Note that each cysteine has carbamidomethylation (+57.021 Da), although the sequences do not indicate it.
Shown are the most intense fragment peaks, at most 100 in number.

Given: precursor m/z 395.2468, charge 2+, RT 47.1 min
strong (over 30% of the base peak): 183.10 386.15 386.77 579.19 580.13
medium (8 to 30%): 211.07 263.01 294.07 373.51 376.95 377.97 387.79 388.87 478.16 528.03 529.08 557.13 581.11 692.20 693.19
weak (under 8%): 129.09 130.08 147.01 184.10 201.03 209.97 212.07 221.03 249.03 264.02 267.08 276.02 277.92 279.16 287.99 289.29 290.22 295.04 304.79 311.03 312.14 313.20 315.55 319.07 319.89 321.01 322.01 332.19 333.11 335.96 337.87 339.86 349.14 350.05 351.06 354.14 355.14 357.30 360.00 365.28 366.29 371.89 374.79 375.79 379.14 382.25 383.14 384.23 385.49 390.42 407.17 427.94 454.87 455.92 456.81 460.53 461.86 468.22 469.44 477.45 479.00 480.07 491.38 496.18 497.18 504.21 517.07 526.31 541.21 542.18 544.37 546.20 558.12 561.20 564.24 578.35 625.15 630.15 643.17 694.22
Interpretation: PLTALFK
Estimated confidence: confident
Mods: none | Formula: C39H64N8O9 | Monoisotopic mass: 788.4796 Da | Precursor mass error: -0.7 ppm | Share of listed intensity explained: 43% | Order taken from the database: none
Peak assignments: 147.01 is y1, 183.10 is a2, 211.07 is b2, 294.07 is y2 or b3-H2O, 383.14 is b4, 386.15 is precursor-H2O++, 407.17 is y3, 478.16 is y4, 479.00 is y4 M+1, 496.18 is b5, 497.18 is b5 M+1, 561.20 is y5-H2O, 579.19 is y5, 580.13 is y5 M+1, 692.20 is y6, 693.19 is y6 M+1

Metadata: The protease used was trypsin. Fragmented using CID. Fragment masses are of low resolution, good to about 0.5 m/z.